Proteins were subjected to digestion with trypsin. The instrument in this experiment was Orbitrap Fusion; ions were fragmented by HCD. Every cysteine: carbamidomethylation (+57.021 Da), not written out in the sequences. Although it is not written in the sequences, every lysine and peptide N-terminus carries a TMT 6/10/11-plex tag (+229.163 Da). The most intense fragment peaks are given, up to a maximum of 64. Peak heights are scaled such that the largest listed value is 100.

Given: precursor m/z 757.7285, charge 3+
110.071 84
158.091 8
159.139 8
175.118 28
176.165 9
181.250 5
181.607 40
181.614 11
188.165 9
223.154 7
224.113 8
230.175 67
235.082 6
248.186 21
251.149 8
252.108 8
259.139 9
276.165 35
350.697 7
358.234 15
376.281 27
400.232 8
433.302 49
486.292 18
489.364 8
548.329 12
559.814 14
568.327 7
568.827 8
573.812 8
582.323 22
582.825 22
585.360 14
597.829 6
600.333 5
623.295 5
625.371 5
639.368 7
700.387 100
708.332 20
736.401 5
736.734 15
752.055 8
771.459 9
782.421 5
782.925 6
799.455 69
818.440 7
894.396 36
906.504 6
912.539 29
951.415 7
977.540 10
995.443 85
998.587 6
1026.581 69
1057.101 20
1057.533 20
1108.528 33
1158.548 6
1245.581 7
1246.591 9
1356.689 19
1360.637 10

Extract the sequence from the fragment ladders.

Charge 3+ and m/z 757.7285 put the neutral mass of the precursor at 2270.164 Da.

y series, reading in from the C-terminus, initial value water plus a proton (19.018):
y1 175.118: +156.100 = R
y2 276.165: +101.047 = T
y? 708.332: +432.167 = an open gap
y? 894.396: +186.064 = maybe W, or A + D, or E + G; order not shown
y? 995.443: +101.047 = T
y? 1108.528: +113.085 = L/I
y? 1245.581: +137.053 = H
Beyond the last y ion, up to the whole peptide (MH+): 1025.59 = an open gap

We read the b series from the N-terminus, starting from a proton (1.007):
b1 358.234: +357.227 = Q with the terminal +229.16
b2 486.292: +128.058 = Q
b3 585.360: +99.068 = V
b4 700.387: +115.027 = D
b5 799.455: +99.068 = V
b6 912.539: +113.084 = L/I
b7 1026.581: +114.042 = N

Reading, N- to C-terminus: QQVDVLNHLT<gap 186.064><gap 432.167>TR (unresolved stretches are given as masses). I and L are not distinguished.

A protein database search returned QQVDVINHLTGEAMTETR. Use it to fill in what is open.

186.064 Da is GE, whose residues add up to 186.064.
432.167 Da is AMTE, whose residues add up to 432.168.
Peptide mass: 2270.153 Da (calculated).

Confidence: 99%
Fragment ions:
- 110.071: imm. H
- 158.091: y1-NH3
- 175.118: y1
- 223.154: internal HL-CO
- 224.113: internal NH-CO
- 251.149: internal HL
- 252.108: internal NH
- 259.139: y2-NH3
- 276.165: y2
- 358.234: b1
- 486.292: b2
- 568.327: b3-NH3
- 573.812: b8-NH3 2+
- 582.323: b8 2+
- 582.825: b8 2+ isotope
- 585.360: b3
- 623.295: y11 2+
- 700.387: b4
- 708.332: y6
- 752.055: prec-NH3 3+
- 771.459: a5
- 782.421: b12 2+
- 782.925: b12 2+ isotope
- 799.455: b5
- 894.396: y8
- 912.539: b6
- 995.443: y9
- 998.587: a7
- 1026.581: b7
- 1108.528: y10
- 1245.581: y11
- 1246.591: y11 isotope